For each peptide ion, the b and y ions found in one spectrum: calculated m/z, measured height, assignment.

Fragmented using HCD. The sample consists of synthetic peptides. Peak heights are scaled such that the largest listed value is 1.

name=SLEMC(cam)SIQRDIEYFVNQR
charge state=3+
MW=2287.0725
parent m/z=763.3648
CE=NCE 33
mz        Height    label
=============================
175.119   0.260     y1
201.123   0.680     b2
330.166   0.370     b3
417.220   0.210     y3
516.289   0.300     y4
553.260   0.030     b9²⁺
663.357   0.330     y5
670.341   0.110     y10²⁺
734.371   0.280     y11²⁺
790.913   0.120     y12²⁺
826.421   0.440     y6
834.429   0.530     y13²⁺
914.444   0.720     y14²⁺
955.463   0.330     y7
979.964   0.860     y15²⁺
1044.485  1.000     y16²⁺
1068.547  0.090     y8
1183.574  0.040     y9
1220.540  0.090     b10
1462.667  0.040     b12

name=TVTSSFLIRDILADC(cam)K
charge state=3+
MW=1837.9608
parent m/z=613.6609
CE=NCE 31
mz        Height    label
=============================
147.113   0.060     y1
201.123   0.250     b2
302.171   0.030     b3
307.143   0.360     y2
422.170   0.070     y3
493.208   0.080     y4
552.298   0.020     y9²⁺
606.292   0.050     y5
608.840   0.030     y10²⁺
682.374   0.050     y11²⁺
719.376   0.030     y6
725.890   0.100     y12²⁺
769.406   0.160     y13²⁺
819.930   1.000     y14²⁺
869.464   0.020     y15²⁺
990.504   0.020     y8
1103.588  0.010     y9

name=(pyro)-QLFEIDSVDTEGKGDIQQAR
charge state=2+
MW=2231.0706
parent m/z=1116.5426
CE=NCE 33
mz        Height    label
=============================
175.119   0.310     y1
225.123   0.070     b2
246.156   0.110     y2
372.192   0.860     b3
374.215   0.160     y3
501.234   1.000     b4
502.273   0.210     y4
601.810   0.100     y11²⁺
614.318   0.360     b5
615.357   0.520     y5
659.323   0.150     y12²⁺
708.857   0.090     y13²⁺
729.345   0.080     b6
730.384   0.130     y6
752.374   0.310     y14²⁺
787.406   0.600     y7
809.887   0.170     y15²⁺
816.377   0.110     b7
866.429   0.130     y16²⁺
915.501   0.140     y8
930.950   0.040     y17²⁺
972.522   0.690     y9
1004.485  0.050     y18²⁺
1101.565  0.270     y10
1202.612  0.480     y11
1317.639  0.630     y12
1416.708  0.210     y13
1503.740  0.270     y14
1618.767  0.400     y15
1731.851  0.070     y16

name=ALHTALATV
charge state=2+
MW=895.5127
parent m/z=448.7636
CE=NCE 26
mz        Height    label
=============================
110.071   0.070     Imm-H
118.086   0.710     y1
185.128   0.050     b2
219.134   0.840     y2
290.171   0.040     y3
304.182   0.040     b6²⁺
322.187   0.170     b3
339.700   0.040     b7²⁺
390.224   0.120     b8²⁺
423.235   0.170     b4
494.272   0.420     b5
607.356   0.650     b6
678.393   1.000     b7
779.441   0.430     b8

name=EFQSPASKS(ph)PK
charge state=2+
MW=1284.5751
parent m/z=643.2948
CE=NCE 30
mz        Height    label
=============================
147.113   0.090     y1
244.166   0.470     y2
277.118   0.160     b2
397.694   0.110     y7²⁺
405.177   0.230     b3
411.164   0.100     y3
441.210   0.100     y8²⁺
492.209   0.130     b4
505.239   0.120     y9²⁺
578.774   0.160     y10²⁺
794.381   1.000     y7
881.413   0.610     y8

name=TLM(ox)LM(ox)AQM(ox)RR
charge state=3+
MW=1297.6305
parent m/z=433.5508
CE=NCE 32
mz        Height    label
=============================
175.119   0.400     y1
215.139   0.667     b2
339.179   0.133     y5²⁺
362.174   0.133     b3
412.697   0.267     y6²⁺
469.239   0.800     y7²⁺
542.757   1.000     y8²⁺
599.299   0.133     y9²⁺